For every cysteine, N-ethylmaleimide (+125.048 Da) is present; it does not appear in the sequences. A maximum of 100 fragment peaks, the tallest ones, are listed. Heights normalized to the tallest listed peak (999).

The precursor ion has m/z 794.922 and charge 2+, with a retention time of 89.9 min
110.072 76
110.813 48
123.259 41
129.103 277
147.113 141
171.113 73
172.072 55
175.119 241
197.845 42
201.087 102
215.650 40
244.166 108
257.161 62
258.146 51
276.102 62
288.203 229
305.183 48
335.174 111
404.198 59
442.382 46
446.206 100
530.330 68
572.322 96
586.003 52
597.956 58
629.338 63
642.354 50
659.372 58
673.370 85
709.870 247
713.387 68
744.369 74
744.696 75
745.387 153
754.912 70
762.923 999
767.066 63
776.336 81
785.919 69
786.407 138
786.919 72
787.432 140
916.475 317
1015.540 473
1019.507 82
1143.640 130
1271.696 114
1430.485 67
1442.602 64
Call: VAM[Oxidation]QKVEQEIELR (prob. 99%)
Modifications: oxidation on M3 | Molecular formula: C67H117N19O23S | Explained intensity: 66% | Bond coverage: 11 of 12 | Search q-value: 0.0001 | Protein's organism: Drosophila melanogaster | Observed mass: 1587.829 Da | Order taken from the database: I10-E11
Peak annotations: b2 171.113, y1 175.119, int. QK 257.161, int. M[Oxidation]Q 276.102, y2 288.203, int. M[Oxidation]QK 404.198, b4 446.206, y4 530.330, y9²⁺ 572.322, y5 659.372, b6 673.370, y11²⁺ 709.870, y12-CH4SO²⁺ 713.387, y12²⁺ 745.387, precursor-CH4SO²⁺ 762.923, precursor-H2O²⁺ 785.919, precursor-NH3²⁺ 786.407, y6 787.432, y7 916.475, y8 1015.540, y9 1143.640, y10 1271.696

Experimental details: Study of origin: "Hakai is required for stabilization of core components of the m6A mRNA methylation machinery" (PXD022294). Derived from Drosophila melanogaster. The peptides come from proteins digested with trypsin. Which instrument and fragmentation? Q Exactive Plus and HCD.